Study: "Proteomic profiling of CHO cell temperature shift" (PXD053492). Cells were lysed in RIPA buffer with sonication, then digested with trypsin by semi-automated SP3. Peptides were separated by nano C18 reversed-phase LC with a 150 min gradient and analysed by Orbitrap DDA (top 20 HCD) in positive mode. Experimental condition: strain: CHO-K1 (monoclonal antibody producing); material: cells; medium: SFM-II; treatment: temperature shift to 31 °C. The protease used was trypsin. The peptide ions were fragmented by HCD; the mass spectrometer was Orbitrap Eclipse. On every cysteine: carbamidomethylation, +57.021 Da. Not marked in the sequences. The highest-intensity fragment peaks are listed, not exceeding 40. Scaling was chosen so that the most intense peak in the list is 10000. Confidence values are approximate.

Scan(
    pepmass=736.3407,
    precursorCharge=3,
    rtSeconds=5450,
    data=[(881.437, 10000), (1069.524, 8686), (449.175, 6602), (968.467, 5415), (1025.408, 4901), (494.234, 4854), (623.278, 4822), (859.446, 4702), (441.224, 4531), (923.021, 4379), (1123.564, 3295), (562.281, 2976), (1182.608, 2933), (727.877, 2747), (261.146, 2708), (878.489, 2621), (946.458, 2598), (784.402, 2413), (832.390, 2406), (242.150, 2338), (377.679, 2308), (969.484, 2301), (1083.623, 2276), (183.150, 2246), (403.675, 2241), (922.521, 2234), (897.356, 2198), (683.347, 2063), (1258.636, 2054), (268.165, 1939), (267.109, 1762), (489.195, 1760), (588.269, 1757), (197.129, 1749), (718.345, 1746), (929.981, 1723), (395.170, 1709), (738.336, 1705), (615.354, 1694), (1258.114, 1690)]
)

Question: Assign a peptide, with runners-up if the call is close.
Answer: HEQVENCQLTSPFEDVFK (99%)

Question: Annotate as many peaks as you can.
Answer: y7 (881.437), y9 (1069.524), b7^2 (449.175), y8 (968.467), b8 (1025.408), b4 (494.234), b5 (623.278), y7^2 (441.224), y10 (1182.608), y6 (784.402), internal QL (242.150), b7 (897.356), b2 (267.109), internal PFED (489.195), internal PFEDV (588.269), y3^2 (197.129), b3 (395.170)

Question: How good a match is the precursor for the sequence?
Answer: That is an error of +0.1 ppm, since the calculated m/z is 736.3406.

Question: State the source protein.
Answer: DNA polymerase alpha subunit B (Pola2, G3IIW2), residues 386 to 403.

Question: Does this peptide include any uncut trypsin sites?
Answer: Count: 0.

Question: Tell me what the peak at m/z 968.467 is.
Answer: Assignment for m/z 968.467: y8, i.e. the last 8 residues (SPFEDVFK), charge 1+.